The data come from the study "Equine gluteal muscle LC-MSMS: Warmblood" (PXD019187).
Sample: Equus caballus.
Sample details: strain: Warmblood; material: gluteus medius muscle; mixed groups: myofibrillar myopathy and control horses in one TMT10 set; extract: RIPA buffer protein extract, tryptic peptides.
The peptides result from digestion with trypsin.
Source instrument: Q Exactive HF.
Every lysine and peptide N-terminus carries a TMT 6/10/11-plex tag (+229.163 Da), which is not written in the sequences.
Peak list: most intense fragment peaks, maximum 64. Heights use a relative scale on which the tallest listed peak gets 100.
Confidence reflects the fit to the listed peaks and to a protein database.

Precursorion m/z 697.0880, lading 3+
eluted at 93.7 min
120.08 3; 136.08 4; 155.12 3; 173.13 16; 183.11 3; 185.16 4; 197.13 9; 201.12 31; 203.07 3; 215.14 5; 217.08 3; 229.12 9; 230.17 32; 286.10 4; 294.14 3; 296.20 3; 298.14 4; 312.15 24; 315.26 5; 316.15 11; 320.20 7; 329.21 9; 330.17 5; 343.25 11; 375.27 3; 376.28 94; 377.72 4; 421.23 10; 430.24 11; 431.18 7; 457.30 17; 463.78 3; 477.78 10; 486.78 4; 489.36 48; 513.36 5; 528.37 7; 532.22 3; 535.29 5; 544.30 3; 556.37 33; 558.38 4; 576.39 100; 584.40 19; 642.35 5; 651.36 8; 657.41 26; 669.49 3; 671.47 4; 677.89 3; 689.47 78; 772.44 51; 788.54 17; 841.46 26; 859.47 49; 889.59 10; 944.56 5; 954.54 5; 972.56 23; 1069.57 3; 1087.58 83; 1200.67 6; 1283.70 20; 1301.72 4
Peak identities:
m/z 173.13: int. VT-CO
m/z 183.11: int. VT-H2O
m/z 197.13: int. LT-H2O
m/z 201.12: int. VT
m/z 203.07: int. DS
m/z 215.14: int. LT
m/z 217.08: int. TD
m/z 229.12: int. LD
m/z 230.17: whole tag
m/z 298.14: int. VTD-H2O
m/z 312.15: int. DLT-H2O
m/z 315.26: a(1)
m/z 316.15: int. VTD
m/z 330.17: int. DLT
m/z 343.25: b(1)
m/z 376.28: y(1)
m/z 431.18: int. DSLD
m/z 457.30: b(2)
m/z 489.36: y(2)
m/z 528.37: a(3)
m/z 556.37: b(3)
m/z 558.38: y(3)-H2O
m/z 576.39: y(3)
m/z 657.41: b(4)
m/z 671.47: y(4)-H2O
m/z 689.47: y(4)
m/z 772.44: b(5)
m/z 788.54: y(5)
m/z 841.46: b(6)-H2O
m/z 859.47: b(6)
m/z 889.59: y(6)
m/z 944.56: a(7)
m/z 954.54: b(7)-H2O
m/z 972.56: b(7)
m/z 1069.57: b(8)-H2O
m/z 1087.58: b(8)
m/z 1200.67: b(9)
m/z 1283.70: b(10)-H2O
m/z 1301.72: b(10)
Call: INVTDSLDLTVLSIK (99%)
Formula: C88[13C]8H167N19[15N]2O29
Calculated mass: 2088.2448 Da
Error: -1.2 ppm
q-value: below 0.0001
Protein match: Titin (TTN, A0A5F5PKC5)
Residues: 24166-24180
Order not fixed by the main ion series: none